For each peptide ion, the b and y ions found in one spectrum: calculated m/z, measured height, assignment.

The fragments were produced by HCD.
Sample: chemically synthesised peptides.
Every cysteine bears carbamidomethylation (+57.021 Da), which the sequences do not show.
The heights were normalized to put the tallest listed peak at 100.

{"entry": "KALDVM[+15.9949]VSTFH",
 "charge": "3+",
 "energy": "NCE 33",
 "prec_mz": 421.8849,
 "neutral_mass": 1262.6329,
 "x": [156.077, 527.319, 491.225, 303.145, 428.250, 590.293, 404.193, 313.223, 674.354, 337.681, 200.139, 737.329, 369.168, 773.423, 246.116, 476.216, 295.650, 430.731, 264.163, 418.702, 214.629],
 "y": [100, 49, 27, 25, 23, 13, 10, 7, 5, 5, 2, 1, 1, 1, 1, 1, 1, 1, 1, 1, 1],
 "assignment": ["y1", "b5", "y4", "y2", "b4", "y5", "y3", "b3", "b6", "b6(2+)", "b2", "y6", "y6(2+)", "b7", "y4(2+)", "y8(2+)", "y5(2+)", "b8(2+)", "b5(2+)", "y7(2+)", "b4(2+)"]}

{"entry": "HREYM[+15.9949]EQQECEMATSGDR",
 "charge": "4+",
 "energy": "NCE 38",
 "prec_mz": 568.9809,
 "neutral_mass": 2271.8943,
 "x": [535.247, 606.284, 175.119, 434.199, 559.738, 624.259, 495.709, 737.325, 347.167, 586.273, 990.410, 862.351, 293.640, 704.274, 733.309, 367.158, 423.210, 294.167, 431.679, 866.367, 768.796],
 "y": [100, 91, 66, 61, 44, 40, 37, 30, 30, 24, 17, 15, 13, 12, 7, 7, 6, 6, 5, 5, 4],
 "assignment": ["y5", "y6", "y1", "y4", "b8(2+)", "b9(2+)", "b7(2+)", "y7", "y3", "b4", "b7", "b6", "b4(2+)", "b10(2+)", "b5", "b5(2+)", "b3", "b2", "b6(2+)", "y8", "b11(2+)"]}

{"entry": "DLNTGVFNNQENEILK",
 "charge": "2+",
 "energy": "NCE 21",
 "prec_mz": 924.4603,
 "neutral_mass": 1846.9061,
 "x": [1248.622, 1101.553, 600.299, 1404.712, 810.405, 753.383, 260.197, 987.511, 444.209, 501.230, 147.113, 1347.690, 745.409, 873.468, 373.281, 343.161, 1505.759, 747.367, 616.366, 229.118, 1103.512, 861.410, 502.324, 1588.724, 1475.640, 1701.808, 975.453, 702.859, 1346.597, 674.349, 624.815, 1619.802],
 "y": [100, 42, 39, 31, 28, 25, 21, 20, 19, 16, 16, 14, 13, 12, 11, 11, 11, 11, 10, 8, 7, 6, 5, 5, 4, 4, 3, 3, 2, 1, 1, 1],
 "assignment": ["y10", "y9", "b6", "y12", "y14(2+)", "y13(2+)", "y2", "y8", "b4", "b5", "y1", "y11", "y6", "y7", "y3", "b3", "y13", "b7", "y5", "b2", "b10", "b8", "y4", "b14", "b13", "b15", "b9", "y12(2+)", "b12", "y11(2+)", "y10(2+)", "y14"]}

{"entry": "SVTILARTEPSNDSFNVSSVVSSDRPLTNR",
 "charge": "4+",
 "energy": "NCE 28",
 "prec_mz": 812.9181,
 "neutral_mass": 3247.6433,
 "x": [1021.522, 709.373, 815.929, 187.108, 932.979, 889.463, 758.908, 950.144, 378.727, 912.450, 175.119, 990.493, 288.155, 1139.557, 987.839, 665.857, 1047.514, 1025.518, 1003.495, 760.040, 622.322, 622.341, 600.346, 736.373],
 "y": [100, 95, 92, 58, 52, 52, 46, 46, 43, 42, 41, 36, 29, 29, 28, 23, 20, 16, 15, 15, 14, 14, 13, 13],
 "assignment": ["y28(3+)", "y13(2+)", "y15(2+)", "b2", "y17(2+)", "y16(2+)", "y14(2+)", "y26(3+)", "y6(2+)", "y25(3+)", "y1", "y18(2+)", "b3", "y21(2+)", "y27(3+)", "y12(2+)", "y19(2+)", "b29(3+)", "b19(2+)", "y21(3+)", "y17(3+)", "y11(2+)", "y5", "b14(2+)"]}

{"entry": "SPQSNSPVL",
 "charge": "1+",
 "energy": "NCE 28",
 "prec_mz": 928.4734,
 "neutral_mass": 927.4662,
 "x": [601.258, 328.223, 514.226, 797.379, 400.183, 415.255, 313.151, 841.441, 616.330, 744.389, 185.092, 698.310, 529.298, 231.170],
 "y": [100, 34, 32, 26, 16, 15, 14, 8, 6, 5, 5, 4, 3, 2],
 "assignment": ["b6", "y3", "b5", "b8", "b4", "y4", "b3", "y8", "y6", "y7", "b2", "b7", "y5", "y2"]}

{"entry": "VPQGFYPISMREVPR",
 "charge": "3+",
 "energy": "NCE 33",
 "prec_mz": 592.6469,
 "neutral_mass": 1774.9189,
 "x": [726.377, 790.406, 542.800, 624.332, 697.866, 838.932, 197.128, 175.119, 371.240, 272.172, 325.187, 437.732, 382.208, 494.274, 500.283, 1084.593, 692.340, 529.277, 789.393],
 "y": [100, 59, 24, 17, 13, 12, 6, 5, 4, 3, 2, 2, 1, 1, 1, 1, 1, 1, 1],
 "assignment": ["y12(2+)", "y13(2+)", "y9(2+)", "y10(2+)", "y11(2+)", "y14(2+)", "b2", "y1", "y3", "y2", "b3", "y7(2+)", "b4", "y8(2+)", "y4", "y9", "b6", "b5", "b7"]}

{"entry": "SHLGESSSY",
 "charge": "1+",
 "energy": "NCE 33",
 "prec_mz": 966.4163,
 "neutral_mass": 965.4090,
 "x": [225.098, 338.182, 524.246, 395.204, 611.278, 742.325, 879.384, 698.310, 785.342, 269.113, 443.177, 629.241, 356.145, 182.081, 572.220],
 "y": [100, 71, 33, 17, 14, 11, 7, 7, 6, 4, 3, 3, 1, 1, 1],
 "assignment": ["b2", "b3", "b5", "b4", "b6", "y7", "y8", "b7", "b8", "y2", "y4", "y6", "y3", "y1", "y5"]}

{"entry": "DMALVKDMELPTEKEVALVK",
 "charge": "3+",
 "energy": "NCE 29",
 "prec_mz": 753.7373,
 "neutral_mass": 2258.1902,
 "x": [557.329, 318.112, 1113.651, 431.196, 865.474, 147.113, 915.008, 613.871, 247.075, 1033.469, 1146.553, 801.426, 246.181, 530.264, 1007.069, 971.550, 786.508, 1016.599, 658.413, 904.427, 743.913, 773.386, 430.302, 529.371, 393.758, 950.973, 517.238, 1226.735, 359.265, 508.803, 458.279],
 "y": [100, 93, 57, 56, 56, 54, 48, 48, 47, 44, 31, 30, 29, 24, 23, 22, 22, 15, 14, 11, 10, 9, 9, 8, 8, 7, 6, 5, 5, 5, 3],
 "assignment": ["y10(2+)", "b3", "y10", "b4", "y15(2+)", "y1", "y16(2+)", "y11(2+)", "b2", "b9", "b10", "y14(2+)", "y2", "b5", "y18(2+)", "y17(2+)", "y7", "y9", "y6", "b8", "y13(2+)", "b7", "y4", "y5", "y7(2+)", "b17(2+)", "b9(2+)", "y11", "y3", "y9(2+)", "y8(2+)"]}

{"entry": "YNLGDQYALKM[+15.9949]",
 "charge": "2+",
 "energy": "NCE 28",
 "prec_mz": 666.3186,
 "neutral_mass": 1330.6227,
 "x": [278.114, 941.440, 294.148, 1054.524, 407.232, 166.053, 478.269, 527.766, 641.333, 884.418, 391.198, 769.391, 1168.567, 1038.489, 925.405, 584.787, 563.246, 691.305, 448.219, 854.368, 1166.584],
 "y": [100, 60, 47, 41, 21, 20, 17, 15, 13, 12, 11, 11, 7, 5, 4, 4, 4, 3, 2, 2, 1],
 "assignment": ["b2", "y8", "y2", "y9", "y3", "y1", "y4", "y9(2+)", "y5", "y7", "b3", "y6", "y10", "b9", "b8", "y10(2+)", "b5", "b6", "b4", "b7", "b10"]}

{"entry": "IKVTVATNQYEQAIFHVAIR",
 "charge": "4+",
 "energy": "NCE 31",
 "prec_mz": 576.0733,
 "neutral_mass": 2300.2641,
 "x": [673.864, 742.436, 592.333, 595.367, 527.811, 463.782, 737.894, 855.520, 359.240, 926.557, 458.309, 371.722, 612.408, 541.371, 242.186, 794.915, 428.264, 175.119, 713.456, 298.187, 827.499, 414.253, 1054.616, 955.557, 478.282, 288.203, 442.302, 341.255, 845.439, 615.328, 1183.658, 449.579, 559.814, 352.210, 530.279],
 "y": [100, 77, 77, 45, 41, 41, 40, 31, 30, 26, 26, 25, 24, 22, 21, 20, 20, 18, 14, 13, 12, 12, 11, 10, 9, 8, 8, 8, 6, 5, 5, 4, 3, 3, 3],
 "assignment": ["y11(2+)", "y6", "y10(2+)", "y5", "y9(2+)", "y8(2+)", "y12(2+)", "y7", "y3", "y8", "y4", "y6(2+)", "b6", "b5", "b2", "y13(2+)", "y7(2+)", "y1", "b7", "y5(2+)", "b8", "b8(2+)", "y9", "b9", "b9(2+)", "y2", "b4", "b3", "y14(2+)", "b16(3+)", "y10", "y11(3+)", "b10(2+)", "y9(3+)", "y13(3+)"]}